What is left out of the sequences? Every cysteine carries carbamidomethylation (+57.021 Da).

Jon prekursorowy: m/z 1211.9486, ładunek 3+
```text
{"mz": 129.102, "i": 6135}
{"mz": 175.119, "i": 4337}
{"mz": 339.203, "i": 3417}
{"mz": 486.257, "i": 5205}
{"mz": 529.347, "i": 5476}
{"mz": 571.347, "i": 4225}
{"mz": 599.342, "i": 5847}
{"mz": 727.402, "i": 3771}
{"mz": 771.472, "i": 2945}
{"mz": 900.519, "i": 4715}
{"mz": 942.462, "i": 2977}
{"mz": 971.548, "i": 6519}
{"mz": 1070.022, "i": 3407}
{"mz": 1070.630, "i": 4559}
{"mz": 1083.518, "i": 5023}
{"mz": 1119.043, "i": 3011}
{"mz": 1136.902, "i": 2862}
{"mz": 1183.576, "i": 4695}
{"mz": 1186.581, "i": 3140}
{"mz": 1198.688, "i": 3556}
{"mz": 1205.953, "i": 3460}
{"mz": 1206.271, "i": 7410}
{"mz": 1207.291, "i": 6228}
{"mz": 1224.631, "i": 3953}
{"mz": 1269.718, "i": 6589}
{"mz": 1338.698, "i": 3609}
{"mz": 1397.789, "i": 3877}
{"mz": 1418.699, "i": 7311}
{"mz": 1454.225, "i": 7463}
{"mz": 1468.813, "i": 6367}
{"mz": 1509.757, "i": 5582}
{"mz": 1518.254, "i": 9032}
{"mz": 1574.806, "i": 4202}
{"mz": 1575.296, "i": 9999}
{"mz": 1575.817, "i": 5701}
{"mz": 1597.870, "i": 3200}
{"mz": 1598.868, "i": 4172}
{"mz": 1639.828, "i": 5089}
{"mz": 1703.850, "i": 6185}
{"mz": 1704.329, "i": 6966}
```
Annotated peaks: 175.119 y1 +R, 529.347 y4 +LQL, 771.472 y6 +LE, 900.519 y7 +E, 971.548 y8 +A, 1070.630 y9 +V, 1198.688 y10 +Q, 1269.718 y11 +A, 1397.789 y12 +Q, 1468.813 y13 +A, 1597.870 y14 +E, 1224.631 y21(2+), 1338.698 y23(2+) +VE, 1418.699 y24(2+) +C, 1454.225 y25(2+) +A, 1518.254 y26(2+) +Q, 1574.806 y27(2+) +L, 1703.850 y29(2+) +EE, 486.257 b4, 599.342 b5 +L, 727.402 b6 +Q, 1186.581 b10, 1083.518 b18(2+), 1119.043 b19(2+) +A, 1509.757 y26-NH3(2+), 339.203 b3-H2O, 571.347 a5, 1205.953 parent-H2O(3+), 1206.271 parent-NH3(3+), 1575.296 y27(2+) M+1, 1598.868 y14 M+1
Best hit: KVEELQACVETARQEQHEAQAQVAELELQLR
P(correct): 0.99
Mass error: +0.6 ppm | Share of listed intensity explained: 78% | Bonds covered: 18 of 30 | Taxon: Homo sapiens | Precursor neutral mass: 3632.824 Da

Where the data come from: The analysed material came from Homo sapiens. Sample details: clinical group: histologically normal; time: fetal; material: ovary; extract: basic reversed-phase peptide fractionation; method: basic reversed-phase fractionation, LTQ Orbitrap Elite; fraction: 07. Cleavage enzyme: trypsin. Tandem mass spectra were obtained by HCD.